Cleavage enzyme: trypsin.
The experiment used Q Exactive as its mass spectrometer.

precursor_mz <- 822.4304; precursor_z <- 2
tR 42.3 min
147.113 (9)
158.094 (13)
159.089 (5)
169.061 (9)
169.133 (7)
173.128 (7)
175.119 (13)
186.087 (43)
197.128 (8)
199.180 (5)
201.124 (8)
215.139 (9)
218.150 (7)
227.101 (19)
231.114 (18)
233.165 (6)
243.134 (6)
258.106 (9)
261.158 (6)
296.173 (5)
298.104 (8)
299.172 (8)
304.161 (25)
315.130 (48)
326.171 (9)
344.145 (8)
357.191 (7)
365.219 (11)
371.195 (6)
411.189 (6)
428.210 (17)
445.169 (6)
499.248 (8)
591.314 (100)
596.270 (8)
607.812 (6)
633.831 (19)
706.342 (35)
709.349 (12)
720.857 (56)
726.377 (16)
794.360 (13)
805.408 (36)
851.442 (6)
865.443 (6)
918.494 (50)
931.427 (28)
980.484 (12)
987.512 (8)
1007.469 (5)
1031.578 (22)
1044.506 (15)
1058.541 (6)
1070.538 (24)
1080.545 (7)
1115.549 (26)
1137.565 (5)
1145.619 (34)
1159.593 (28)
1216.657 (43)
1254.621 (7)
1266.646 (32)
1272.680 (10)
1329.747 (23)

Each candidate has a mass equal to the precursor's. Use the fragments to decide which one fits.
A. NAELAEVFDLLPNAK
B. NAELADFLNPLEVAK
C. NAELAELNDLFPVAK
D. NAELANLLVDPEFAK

Choice D (NAELANLLVDPEFAK). How many b and y ions does each candidate match? 9 for A, 9 for B, 9 for C and 16 for D.

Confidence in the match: 90%
Fragment assignments:
- y1, 147.113
- a2, 158.094
- b2-NH3, 169.061
- b2, 186.087
- y2-NH3, 201.124
- int(EL-CO), 215.139
- y2, 218.150
- int(PE), 227.101
- int(EL), 243.134
- b3-NH3, 298.104
- int(LAN), 299.172
- b3, 315.130
- y3, 365.219
- b4-NH3, 411.189
- b4, 428.210
- b5, 499.248
- y5, 591.314
- b6-NH3, 596.270
- y6, 706.342
- b7-NH3, 709.349
- b7, 726.377
- y7, 805.408
- y8, 918.494
- y9, 1031.578
- y10, 1145.619
- y11, 1216.657
- y12, 1329.747
Probable second peptide in the scan: GFPEVALHFVEDER [z=2] - y1 175.119, y2 304.161, b8 851.442, y7 931.427, y8 1044.506, y9 1115.549